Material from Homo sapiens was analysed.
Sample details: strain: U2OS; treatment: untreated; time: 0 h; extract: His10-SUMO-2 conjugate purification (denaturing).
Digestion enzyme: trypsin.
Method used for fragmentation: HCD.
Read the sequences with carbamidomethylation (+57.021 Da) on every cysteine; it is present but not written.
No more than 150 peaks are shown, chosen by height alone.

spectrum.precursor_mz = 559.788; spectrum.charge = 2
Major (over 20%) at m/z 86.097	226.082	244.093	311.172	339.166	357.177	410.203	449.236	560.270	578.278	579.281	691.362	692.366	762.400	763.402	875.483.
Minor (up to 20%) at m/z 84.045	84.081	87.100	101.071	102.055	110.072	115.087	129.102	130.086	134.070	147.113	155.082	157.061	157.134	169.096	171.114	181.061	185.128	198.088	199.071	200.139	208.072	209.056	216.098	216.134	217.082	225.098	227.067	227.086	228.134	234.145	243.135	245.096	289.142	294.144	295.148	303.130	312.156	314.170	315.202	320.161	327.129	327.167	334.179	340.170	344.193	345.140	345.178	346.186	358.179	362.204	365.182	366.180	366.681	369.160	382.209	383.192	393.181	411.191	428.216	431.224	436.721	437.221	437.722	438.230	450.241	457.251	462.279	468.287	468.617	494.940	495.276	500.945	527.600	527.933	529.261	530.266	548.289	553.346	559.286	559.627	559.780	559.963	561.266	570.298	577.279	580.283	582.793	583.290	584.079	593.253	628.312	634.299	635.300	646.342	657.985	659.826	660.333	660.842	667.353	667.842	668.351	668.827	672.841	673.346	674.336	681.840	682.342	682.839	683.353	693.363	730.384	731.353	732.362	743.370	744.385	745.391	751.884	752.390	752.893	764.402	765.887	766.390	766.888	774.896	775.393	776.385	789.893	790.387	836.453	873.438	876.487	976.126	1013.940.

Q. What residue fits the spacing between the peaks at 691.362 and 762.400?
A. The gap equals 71.038 and corresponds to alanine (A), which has a residue mass of 71.037.

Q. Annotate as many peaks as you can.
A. 84.045 (imm. E-H2O); 84.081 (imm. K-NH3); 86.097 (imm. L/I); 87.100 (imm. L/I isotope); 101.071 (imm. Q); 102.055 (a1); 129.102 (y1-H2O); 130.086 (y1-NH3); 147.113 (y1); 157.134 (int. LA-CO); 185.128 (int. LA); 199.071 (int. ES-H2O); 200.139 (int. NL-CO); 216.098 (a2); 216.134 (y2-H2O); 217.082 (int. ES); 226.082 (b2-H2O); 227.067 (b2-NH3); 227.086 (b2-H2O isotope); 228.134 (int. NL); 234.145 (y2); 243.135 (int. IE); 244.093 (b2); 245.096 (b2 isotope); 303.130 (int. SQS); 314.170 (int. AIE); 327.129 (int. ESQ-H2O); 339.166 (b3-H2O); 340.170 (b3-H2O isotope); 344.193 (y3-H2O); 345.140 (int. ESQ); 345.178 (y3-NH3); 357.177 (b3); 358.179 (b3 isotope); 362.204 (y3); 410.203 (b4-H2O); 411.191 (b4-NH3); 428.216 (b4); 431.224 (y4-H2O); 449.236 (y4); 450.241 (y4 isotope); 578.278 (y5); 579.281 (y5 isotope); 580.283 (y5 2nd isotope); 673.346 (y6-H2O); 674.336 (y6-NH3); 691.362 (y6); 692.366 (y6 isotope); 693.363 (y6 2nd isotope); 744.385 (y7-H2O); 745.391 (y7-H2O isotope); 762.400 (y7); 763.402 (y7 isotope); 764.402 (y7 2nd isotope); 875.483 (y8); 876.487 (y8 isotope)

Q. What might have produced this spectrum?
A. {"ENLAIESQSK": 0.99}

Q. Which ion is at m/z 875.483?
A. m/z 875.483 = y8; the last 8 residues (LAIESQSK), charge 1+.

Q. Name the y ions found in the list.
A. y1, y2, y3, y4, y5, y6, y7 and y8.

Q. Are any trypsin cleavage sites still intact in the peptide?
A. No, none.